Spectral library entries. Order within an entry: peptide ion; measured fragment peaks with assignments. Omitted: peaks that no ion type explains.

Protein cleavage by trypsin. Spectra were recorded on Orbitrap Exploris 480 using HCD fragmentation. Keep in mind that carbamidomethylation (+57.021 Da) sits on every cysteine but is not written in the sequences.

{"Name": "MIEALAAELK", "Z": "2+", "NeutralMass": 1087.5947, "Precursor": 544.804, "mass_to_charge": [129.102, 130.086, 147.113, 217.137, 245.132, 256.166, 260.197, 272.124, 314.172, 327.203, 371.228, 374.175, 385.208, 389.240, 460.277, 531.314, 644.399, 715.435, 826.465, 844.481], "i": [70, 41, 78, 1000, 151, 311, 114, 50, 73, 48, 46, 56, 87, 58, 86, 136, 114, 160, 57, 344], "ion": ["y1-H2O", "y1-NH3", "y1", "a2", "b2", "int ALA", "y2", "int AAE", "int IEA", "int ALAA", "y3-H2O", "b3", "int EALA", "y3", "y4", "y5", "y6", "y7", "y8-H2O", "y8"]}
Estimated confidence: 0.99